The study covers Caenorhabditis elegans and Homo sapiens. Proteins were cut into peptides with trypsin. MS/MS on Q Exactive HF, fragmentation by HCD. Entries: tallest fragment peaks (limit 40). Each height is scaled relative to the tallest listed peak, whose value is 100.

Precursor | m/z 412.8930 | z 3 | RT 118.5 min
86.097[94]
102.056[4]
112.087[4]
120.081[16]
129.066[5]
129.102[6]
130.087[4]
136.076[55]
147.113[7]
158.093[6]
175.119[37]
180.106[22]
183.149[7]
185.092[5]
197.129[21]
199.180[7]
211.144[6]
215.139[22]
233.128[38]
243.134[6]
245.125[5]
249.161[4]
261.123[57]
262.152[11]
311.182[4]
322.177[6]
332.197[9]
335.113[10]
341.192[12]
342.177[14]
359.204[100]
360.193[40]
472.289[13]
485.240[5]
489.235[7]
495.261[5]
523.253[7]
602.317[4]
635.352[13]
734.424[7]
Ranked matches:
* EIPYVYIPSR - firm
Formula: C59H89N13O16; Calculated monoisotopic mass: 1235.6550 Da; Mass error: +1.7 ppm; Protein: Putative H/ACA ribonucleoprotein complex subunit 2-like protein (Y48A6B.3, Q9XXD4); Taxon: Caenorhabditis elegans; Observed mass: 1235.657 Da; Order not fixed by the main ion series: E1-I2, P3-Y4
Peaks accounted for:
86.097: immonium L/I
102.056: a1
112.087: immonium R-NH3
136.076: immonium Y
158.093: y1-NH3
175.119: y1
180.106: y3²⁺
183.149: int. IP-CO
185.092: int. PS
211.144: int. IP
215.139: a2
233.128: int. PY-CO
243.134: b2
245.125: y2-NH3
261.123: int. PY
262.152: y2
322.177: b3-H2O
341.192: y3-H2O
342.177: y3-NH3
359.204: y3
360.193: int. PYV
472.289: y4
485.240: b4-H2O
523.253: int. PYVY
602.317: b5
635.352: y5
734.424: y6